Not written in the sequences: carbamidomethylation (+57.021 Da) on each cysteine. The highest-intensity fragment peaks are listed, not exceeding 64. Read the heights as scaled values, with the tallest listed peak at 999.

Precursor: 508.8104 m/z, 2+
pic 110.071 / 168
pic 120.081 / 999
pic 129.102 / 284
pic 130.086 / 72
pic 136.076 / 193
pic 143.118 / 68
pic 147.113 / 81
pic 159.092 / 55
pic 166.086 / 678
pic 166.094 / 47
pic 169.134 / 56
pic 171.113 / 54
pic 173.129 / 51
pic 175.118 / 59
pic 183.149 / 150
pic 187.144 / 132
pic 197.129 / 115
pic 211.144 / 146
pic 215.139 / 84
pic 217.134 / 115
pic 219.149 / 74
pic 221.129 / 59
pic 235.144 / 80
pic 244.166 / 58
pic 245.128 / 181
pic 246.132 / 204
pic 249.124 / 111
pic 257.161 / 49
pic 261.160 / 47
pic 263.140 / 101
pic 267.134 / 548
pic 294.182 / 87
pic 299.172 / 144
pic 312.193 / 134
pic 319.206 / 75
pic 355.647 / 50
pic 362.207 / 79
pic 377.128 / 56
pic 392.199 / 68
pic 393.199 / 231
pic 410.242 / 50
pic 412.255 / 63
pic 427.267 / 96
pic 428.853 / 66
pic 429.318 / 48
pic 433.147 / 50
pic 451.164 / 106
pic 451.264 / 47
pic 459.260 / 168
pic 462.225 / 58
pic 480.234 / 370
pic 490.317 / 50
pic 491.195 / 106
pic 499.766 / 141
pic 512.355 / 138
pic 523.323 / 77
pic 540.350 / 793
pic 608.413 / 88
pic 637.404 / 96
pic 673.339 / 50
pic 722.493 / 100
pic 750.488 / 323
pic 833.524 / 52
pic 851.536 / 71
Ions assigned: 166.086 is y1 +F | 267.134 is y2 +T | 257.161 is b2 +KQ | 427.267 is b4 +GL | 540.350 is b5 +L | 637.404 is b6 +P | 319.206 is b6^2 | 750.488 is b7 +L | 851.536 is b8 +T | 249.124 is y2-18 | 362.207 is y3-18 | 459.260 is y4-18 | 410.242 is b4-17 | 523.323 is b5-17 | 833.524 is b8-18 | 512.355 is a5 | 722.493 is a7 | 143.118 is int. GL-28 | 171.113 is int. GL | 183.149 is int. LP-28 | 187.144 is int. LT-28 | 197.129 is int. LT-18 | 211.144 is int. LP | 215.139 is int. LT | 294.182 is int. PLT-18 | 299.172 is int. QGL | 312.193 is int. PLT | 412.255 is int. QGLL | 120.081 is F immonium
Assignment: KQGLLPLTF
Estimated confidence: firm, 99%
Chemical formula: C49H81N11O12
Calculated mass: 1015.6066 Da
Intensity explained: 61%
Backbone bonds with an ion: 6 of 8
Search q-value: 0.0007
Protein: Aconitate hydratase, mitochondrial (ACO2, P20004)

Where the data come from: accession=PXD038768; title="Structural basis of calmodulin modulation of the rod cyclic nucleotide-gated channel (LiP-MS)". The sample originates from Bos taurus. The sample: material: rod outer segment membranes. The digestion used trypsin. The measurements used Orbitrap Exploris 480 as the mass spectrometer and HCD for fragmentation.